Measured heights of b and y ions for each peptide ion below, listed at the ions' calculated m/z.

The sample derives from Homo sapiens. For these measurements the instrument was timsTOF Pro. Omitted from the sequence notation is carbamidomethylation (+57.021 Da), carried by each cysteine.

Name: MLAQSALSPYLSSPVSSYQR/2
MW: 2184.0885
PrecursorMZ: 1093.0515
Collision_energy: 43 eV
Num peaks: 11
553.273 37 y4
640.305 72 y5
715.381 100 b7
802.413 32 b8
923.458 79 y8
1062.529 35 b10
1175.613 13 b11
1383.690 51 y12
1470.722 14 y13
1583.806 31 y14
1654.844 27 y15

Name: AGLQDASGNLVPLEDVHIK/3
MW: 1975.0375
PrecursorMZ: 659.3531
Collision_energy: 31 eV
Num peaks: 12
242.150 59 b3
397.256 43 y3
475.769 100 y8(2+)
496.324 82 y4
525.303 17 y9(2+)
611.351 30 y5
643.305 25 b7
740.394 32 y6
814.369 37 b9
927.453 7 b10
950.531 46 y8
1026.521 22 b11

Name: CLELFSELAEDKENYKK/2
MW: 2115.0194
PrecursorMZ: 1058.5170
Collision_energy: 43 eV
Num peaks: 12
274.122 90 b2
403.165 17 b3
438.271 83 y3
516.249 41 b4
809.452 100 y6
924.479 17 y7
1063.513 40 b9
1192.555 81 b10
1237.642 79 y10
1307.582 59 b11
1366.685 40 y11
1453.717 40 y12

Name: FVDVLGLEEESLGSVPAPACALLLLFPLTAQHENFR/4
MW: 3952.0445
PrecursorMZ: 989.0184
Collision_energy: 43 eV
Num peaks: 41
247.144 26 b2
362.171 55 b3
436.230 16 y3
451.217 14 y7(2+)
461.239 26 b4
501.741 11 y8(2+)
558.283 11 y9(2+)
565.273 9 y4
574.324 31 b5
606.810 13 y10(2+)
631.345 33 b6
680.344 39 y11(2+)
702.332 19 y5
744.429 32 b7
793.428 7 y13(2+)
830.390 26 y6
849.970 17 y14(2+)
873.472 13 b8
901.427 7 y7
1002.475 18 y8
1002.514 21 b9
1022.046 12 y17(2+)
1106.091 25 y19(2+)
1115.559 7 y9
1131.557 3 b10
1141.609 13 y20(2+)
1190.136 100 y21(2+)
1212.612 14 y10
1218.589 9 b11
1283.186 3 y23(2+)
1311.697 14 y24(2+)
1331.673 6 b12
1359.680 27 y11
1368.239 9 y25(2+)
1388.694 6 b13
1411.755 5 y26(2+)
1472.765 21 y12
1475.726 8 b14
1574.795 8 b15
1585.849 6 y13
1698.933 9 y14

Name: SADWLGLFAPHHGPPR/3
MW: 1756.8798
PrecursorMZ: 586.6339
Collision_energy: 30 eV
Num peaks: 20
274.103 31 b3
350.686 10 y6(2+)
369.224 45 y3
399.212 45 y7(2+)
426.246 100 y4
434.730 60 y8(2+)
460.183 21 b4
508.265 37 y9(2+)
563.305 93 y5
564.807 50 y10(2+)
573.267 24 b5
593.317 79 y11(2+)
598.298 47 b11(2+)
649.859 78 y12(2+)
742.899 40 y13(2+)
797.417 58 y7
800.413 19 y14(2+)
868.454 30 y8
1015.522 34 y9
1058.531 12 b10

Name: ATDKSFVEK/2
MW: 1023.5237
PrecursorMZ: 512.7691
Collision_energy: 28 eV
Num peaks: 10
375.224 100 y3
416.214 12 b4
503.246 54 b5
609.324 82 y5
650.314 56 b6
737.419 31 y6
749.383 26 b7
852.446 67 y7
878.425 62 b8
953.494 27 y8

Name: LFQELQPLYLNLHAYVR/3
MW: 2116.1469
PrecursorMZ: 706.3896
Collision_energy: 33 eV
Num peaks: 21
274.187 11 y2
389.218 50 b3
437.251 31 y3
493.283 33 y8(2+)
508.288 74 y4
518.261 92 b4
574.814 18 y9(2+)
631.345 42 b5
631.356 21 y10(2+)
645.347 56 y5
679.883 100 y11(2+)
743.912 50 y12(2+)
758.431 61 y6
800.454 34 y13(2+)
864.975 37 y14(2+)
872.474 61 y7
985.558 18 y8
1148.621 47 y9
1358.758 76 y11
1359.731 53 b11
1486.817 19 y12